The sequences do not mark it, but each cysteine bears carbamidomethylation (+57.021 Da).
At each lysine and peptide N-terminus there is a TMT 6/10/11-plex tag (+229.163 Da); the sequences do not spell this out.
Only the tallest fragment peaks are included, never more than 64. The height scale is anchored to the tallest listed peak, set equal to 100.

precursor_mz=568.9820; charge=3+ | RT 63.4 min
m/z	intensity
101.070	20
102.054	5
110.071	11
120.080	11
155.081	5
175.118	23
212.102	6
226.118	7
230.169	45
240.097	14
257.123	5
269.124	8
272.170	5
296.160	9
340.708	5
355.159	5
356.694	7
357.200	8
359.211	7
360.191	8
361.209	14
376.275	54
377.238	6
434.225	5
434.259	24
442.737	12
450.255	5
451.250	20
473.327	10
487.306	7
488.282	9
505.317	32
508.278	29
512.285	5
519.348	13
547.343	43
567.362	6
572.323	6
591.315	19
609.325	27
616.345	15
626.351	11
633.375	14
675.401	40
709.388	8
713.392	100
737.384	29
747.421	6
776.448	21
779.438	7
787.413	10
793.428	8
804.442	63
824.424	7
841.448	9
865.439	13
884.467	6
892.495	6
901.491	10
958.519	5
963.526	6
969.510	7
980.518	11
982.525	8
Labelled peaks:
- y1 +K, 376.275
- y2 +E, 505.317
- y3 +Q, 633.375
- y4 +N, 747.421
- y6^2 +PG, 451.250
- b1 +F, 377.238
- b2 +G, 434.259
- b3 +I, 547.343
- b4 +Q, 675.401
- b5 +E, 804.442
- b6 +P, 901.491
- b7 +G, 958.519
- y2-18, 487.306
- y3-17, 616.345
- y6-17^2, 442.737
- b5-17, 787.413
- b6-17, 884.467
- a3, 519.348
- a5, 776.448
- internal PG, 155.081
- internal PGN, 269.124
- internal QEP, 355.159
- Imm-Q, 101.070
- Imm-E, 102.054
- Imm-F, 120.080
- cleaved tag, 230.169
Suggested sequence: FGIQEPGNQEK (0.99)
Modified residues: only the fixed ones
Chemical formula: C70[13C]8H123N17[15N]2O23
Calculated monoisotopic mass: 1703.9248 Da
Precursor error: -0.4 ppm
Bonds covered: 10 of 10
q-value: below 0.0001
From protein: RAN binding protein 2 (RANBP2, A0ABI7W1R7)
Protein positions: 1724-1734
Neutral mass: 1703.924 Da

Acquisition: The sample comes from Felis catus. The sample: material: kidney cortex. Digestion of the proteins employed trypsin. Spectra from Orbitrap Fusion Lumos.